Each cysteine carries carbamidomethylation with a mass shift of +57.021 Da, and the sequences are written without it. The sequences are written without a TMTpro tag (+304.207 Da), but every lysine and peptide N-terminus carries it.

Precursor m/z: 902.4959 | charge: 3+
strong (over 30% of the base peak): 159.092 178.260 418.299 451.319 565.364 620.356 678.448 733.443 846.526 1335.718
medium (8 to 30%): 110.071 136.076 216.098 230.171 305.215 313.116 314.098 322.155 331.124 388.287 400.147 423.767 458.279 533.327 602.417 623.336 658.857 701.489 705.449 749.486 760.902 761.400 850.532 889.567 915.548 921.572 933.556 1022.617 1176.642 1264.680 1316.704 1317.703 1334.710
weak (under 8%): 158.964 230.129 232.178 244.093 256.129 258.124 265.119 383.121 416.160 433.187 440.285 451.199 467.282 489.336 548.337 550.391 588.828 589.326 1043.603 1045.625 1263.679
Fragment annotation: 846.53: b5, 565.36: y2, 733.44: b4, 159.09: Imm-W, 678.45: y3, 451.32: y1, 418.30: b1, 620.36: b3, 749.49: y4, 850.53: y5, 331.12: int. SQD, 1334.71: b10, 933.56: b6, 305.22: intact tag, 533.33: b2, 136.08: Imm-Y, 921.57: y6, 705.45: a4, 915.55: b6-H2O, 1022.62: y7, 1317.70: b10-H2O iso1, 1176.64: b8, 1316.70: b10-H2O, 216.10: int. SQ, 313.12: int. SQD-H2O, 433.19: int. WYT-H2O, 265.12: int. YT, 548.34: y2-NH3, 1263.68: b9, 258.12: int. AW, 244.09: int. QD, 230.13: int. AW-CO, 1043.60: b7-H2O, 451.20: int. WYT
Best hit: IDSIISQDSAWYTATAINK - secure
Mods: only the fixed ones; Monoisotopic mass: 2704.4569 Da; Bond coverage: 16 of 18; Protein match: Titin (Ttn, A2ASS6); Position in protein: 1623-1641; Residues the ladder does not order: Q7-D8, W11-Y12

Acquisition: The sample was taken from Mus musculus. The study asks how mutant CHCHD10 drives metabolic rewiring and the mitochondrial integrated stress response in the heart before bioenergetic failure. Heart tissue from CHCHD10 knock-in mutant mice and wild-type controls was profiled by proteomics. Experimental condition: material: heart. The protein sample was treated with trypsin for digestion. These are HCD spectra acquired on Orbitrap Fusion Lumos.